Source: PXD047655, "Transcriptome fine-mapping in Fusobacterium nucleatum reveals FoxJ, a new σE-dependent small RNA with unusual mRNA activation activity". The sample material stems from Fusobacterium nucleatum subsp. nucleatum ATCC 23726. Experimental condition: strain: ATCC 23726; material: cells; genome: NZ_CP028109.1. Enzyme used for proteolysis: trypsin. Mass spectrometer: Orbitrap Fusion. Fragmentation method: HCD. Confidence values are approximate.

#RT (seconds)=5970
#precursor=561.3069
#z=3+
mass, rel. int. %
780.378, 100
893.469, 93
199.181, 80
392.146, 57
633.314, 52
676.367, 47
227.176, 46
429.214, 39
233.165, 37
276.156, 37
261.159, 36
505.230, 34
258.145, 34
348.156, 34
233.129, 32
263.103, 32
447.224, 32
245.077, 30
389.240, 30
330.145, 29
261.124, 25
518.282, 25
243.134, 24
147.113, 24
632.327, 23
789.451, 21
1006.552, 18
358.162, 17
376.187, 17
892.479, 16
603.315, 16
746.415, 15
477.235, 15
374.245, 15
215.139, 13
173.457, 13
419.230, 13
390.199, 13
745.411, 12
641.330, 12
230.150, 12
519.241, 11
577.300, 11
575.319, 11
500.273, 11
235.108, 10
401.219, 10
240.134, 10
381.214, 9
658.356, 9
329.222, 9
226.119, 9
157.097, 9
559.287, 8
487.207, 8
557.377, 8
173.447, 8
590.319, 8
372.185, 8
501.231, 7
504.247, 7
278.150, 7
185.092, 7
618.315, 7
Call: TKPYSVILFDEIEK, probability 0.99
Formula: C79H124N16O24; Precursor error: +0.9 ppm; Protein: Chaperone protein ClpB (clpB, Q8RHQ8); Residues: 669-682; Precursor neutral mass: 1680.899 Da; Residues whose order the peaks leave open: T1-K2, P3-S5
Peak labels: 147.113 (y1+), 230.150 (b2+), 258.145 (y2-H2O+), 276.156 (y2+), 330.145 (internal PYS-H2O), 348.156 (internal PYS), 358.162 (internal DEI), 374.245 (internal ILF), 376.187 (internal LFD), 389.240 (y3+), 392.146 (internal FDE), 447.224 (internal PYSV), 487.207 (internal DEIE), 500.273 (y4-H2O+), 505.230 (internal LFDE), 518.282 (y4+), 559.287 (b5-H2O+), 577.300 (b5+), 633.314 (y5+), 658.356 (b6-H2O+), 676.367 (b6+), 780.378 (y6+), 789.451 (b7+), 893.469 (y7+), 1006.552 (y8+)